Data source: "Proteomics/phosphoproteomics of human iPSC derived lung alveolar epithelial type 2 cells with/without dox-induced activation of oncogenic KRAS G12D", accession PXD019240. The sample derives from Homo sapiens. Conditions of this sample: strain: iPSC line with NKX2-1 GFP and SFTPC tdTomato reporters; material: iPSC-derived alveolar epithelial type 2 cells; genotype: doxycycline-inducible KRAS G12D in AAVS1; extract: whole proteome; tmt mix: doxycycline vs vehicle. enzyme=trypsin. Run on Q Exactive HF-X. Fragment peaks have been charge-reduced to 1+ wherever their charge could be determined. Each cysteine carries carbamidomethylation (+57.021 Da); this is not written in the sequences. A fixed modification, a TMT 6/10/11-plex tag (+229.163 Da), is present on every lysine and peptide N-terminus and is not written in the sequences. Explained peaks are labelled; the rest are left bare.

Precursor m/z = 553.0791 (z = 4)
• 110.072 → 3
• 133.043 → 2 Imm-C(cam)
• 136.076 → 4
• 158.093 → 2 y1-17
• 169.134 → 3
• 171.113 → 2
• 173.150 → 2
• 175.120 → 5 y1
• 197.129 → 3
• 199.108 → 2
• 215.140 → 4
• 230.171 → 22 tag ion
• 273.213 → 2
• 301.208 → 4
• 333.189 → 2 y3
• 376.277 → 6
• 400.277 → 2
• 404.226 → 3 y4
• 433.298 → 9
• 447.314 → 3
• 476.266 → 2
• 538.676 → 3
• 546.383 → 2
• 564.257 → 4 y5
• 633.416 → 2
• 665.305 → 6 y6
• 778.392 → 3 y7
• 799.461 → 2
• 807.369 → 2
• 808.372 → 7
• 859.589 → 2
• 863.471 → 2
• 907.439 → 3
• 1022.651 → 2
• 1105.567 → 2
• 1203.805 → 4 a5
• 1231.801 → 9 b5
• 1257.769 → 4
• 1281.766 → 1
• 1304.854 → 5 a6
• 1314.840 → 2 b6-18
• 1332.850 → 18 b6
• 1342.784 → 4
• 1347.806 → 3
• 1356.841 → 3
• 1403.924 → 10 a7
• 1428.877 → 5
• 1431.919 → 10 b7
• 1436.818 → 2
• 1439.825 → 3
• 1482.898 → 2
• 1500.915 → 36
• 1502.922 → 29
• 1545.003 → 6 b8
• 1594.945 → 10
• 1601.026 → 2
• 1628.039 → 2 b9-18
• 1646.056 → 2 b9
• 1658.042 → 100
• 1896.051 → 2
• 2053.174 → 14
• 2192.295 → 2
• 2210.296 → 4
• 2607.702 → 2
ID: KAKSETVLTCATGR
Assignment confidence: 0.99
Chemical formula: C86[13C]12H172N23[15N]3O28S | Monoisotopic mass: 2208.2869 Da | Explained intensity: 28% | Bond coverage: 8 of 13 | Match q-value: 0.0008 | Neutral mass: 2208.287 Da | Stretches of unproven order: K1-E5, T12-G13